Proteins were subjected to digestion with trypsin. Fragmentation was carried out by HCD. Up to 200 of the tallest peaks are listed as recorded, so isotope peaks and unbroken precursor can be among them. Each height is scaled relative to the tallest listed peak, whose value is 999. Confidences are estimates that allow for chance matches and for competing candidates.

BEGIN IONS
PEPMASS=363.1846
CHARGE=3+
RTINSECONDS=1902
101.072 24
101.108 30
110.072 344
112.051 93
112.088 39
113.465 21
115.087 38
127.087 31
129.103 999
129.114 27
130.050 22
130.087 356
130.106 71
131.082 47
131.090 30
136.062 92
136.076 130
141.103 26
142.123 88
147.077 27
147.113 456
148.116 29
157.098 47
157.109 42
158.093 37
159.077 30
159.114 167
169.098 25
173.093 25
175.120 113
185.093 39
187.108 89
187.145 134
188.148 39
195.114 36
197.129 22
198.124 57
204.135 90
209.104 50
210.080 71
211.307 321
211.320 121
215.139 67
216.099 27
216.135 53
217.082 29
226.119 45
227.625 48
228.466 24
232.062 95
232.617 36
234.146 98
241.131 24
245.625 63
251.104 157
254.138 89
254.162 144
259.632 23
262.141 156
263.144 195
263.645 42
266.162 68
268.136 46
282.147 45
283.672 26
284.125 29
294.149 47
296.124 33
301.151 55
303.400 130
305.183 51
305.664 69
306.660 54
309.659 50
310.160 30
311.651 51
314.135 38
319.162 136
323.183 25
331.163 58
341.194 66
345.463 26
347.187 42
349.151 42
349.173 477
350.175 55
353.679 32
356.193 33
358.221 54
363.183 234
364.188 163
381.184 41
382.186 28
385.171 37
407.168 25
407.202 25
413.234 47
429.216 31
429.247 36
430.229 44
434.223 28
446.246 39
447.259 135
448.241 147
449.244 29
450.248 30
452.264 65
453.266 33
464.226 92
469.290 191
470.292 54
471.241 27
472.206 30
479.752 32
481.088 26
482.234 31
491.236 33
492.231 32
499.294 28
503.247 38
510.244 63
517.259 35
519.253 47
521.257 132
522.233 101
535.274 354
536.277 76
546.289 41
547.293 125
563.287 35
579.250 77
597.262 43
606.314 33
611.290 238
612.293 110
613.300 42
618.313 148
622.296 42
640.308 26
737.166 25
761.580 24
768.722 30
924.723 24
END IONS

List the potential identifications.
HKDTASVSDK
How sure: 0.99

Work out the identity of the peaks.
immonium K at 101.108, immonium H at 110.072, y1-H2O at 129.103, y1-NH3 at 130.087, y1-NH3 13C at 131.090, y1 at 147.113, y1 13C at 148.116, b4-H2O(2+) at 232.617, y2 at 262.141, b2 at 266.162, b6-H2O(2+) at 311.651, y3-H2O at 331.163, y3 at 349.173, y3 13C at 350.175, precursor(3+) at 363.183, y4-H2O at 430.229, y4 at 448.241, y4 13C at 449.244, b4-H2O at 464.226, b4 at 482.234, y5-H2O at 517.259, y5 at 535.274, y5 13C at 536.277, y6 at 606.314, b6-H2O at 622.296, b6 at 640.308

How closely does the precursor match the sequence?
That is an error of +1.3 ppm, since the calculated m/z is 363.1841.

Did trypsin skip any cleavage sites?
Missed after K2; count 1.

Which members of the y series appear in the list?
y1, y2, y3, y4, y5 and y6.